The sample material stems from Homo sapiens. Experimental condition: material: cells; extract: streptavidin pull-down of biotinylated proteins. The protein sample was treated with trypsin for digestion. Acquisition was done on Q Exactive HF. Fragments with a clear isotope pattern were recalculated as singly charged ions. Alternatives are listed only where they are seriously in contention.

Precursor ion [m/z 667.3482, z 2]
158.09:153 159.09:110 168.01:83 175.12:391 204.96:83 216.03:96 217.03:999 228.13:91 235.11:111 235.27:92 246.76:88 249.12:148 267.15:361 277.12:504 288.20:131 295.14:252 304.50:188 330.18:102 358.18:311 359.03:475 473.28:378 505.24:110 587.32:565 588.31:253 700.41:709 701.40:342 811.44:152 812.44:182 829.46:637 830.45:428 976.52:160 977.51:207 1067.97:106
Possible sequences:
1. [Gln->pyro-Glu]-QVFFELNGQLR [0.99]
Mods: cyclisation to pyroglutamate on the N-terminus; Formula: C62H92N16O17; Calculated monoisotopic mass: 1332.6826 Da; Precursor error: -0.6 ppm; Explained intensity: 59%; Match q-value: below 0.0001; Taxon: Homo sapiens; Precursor neutral mass: 1332.682 Da
Interpreted peaks: 158.09 -> y1-NH3, 175.12 -> y1, 228.13 -> internal LN, 249.12 -> internal FE-CO, 267.15 -> internal FF-CO, 277.12 -> internal FE, 288.20 -> y2, 295.14 -> internal FF, 330.18 -> a3, 358.18 -> b3, 473.28 -> y4, 505.24 -> b4, 587.32 -> y5, 700.41 -> y6, 811.44 -> y7-H2O, 812.44 -> y7-NH3, 829.46 -> y7, 976.52 -> y8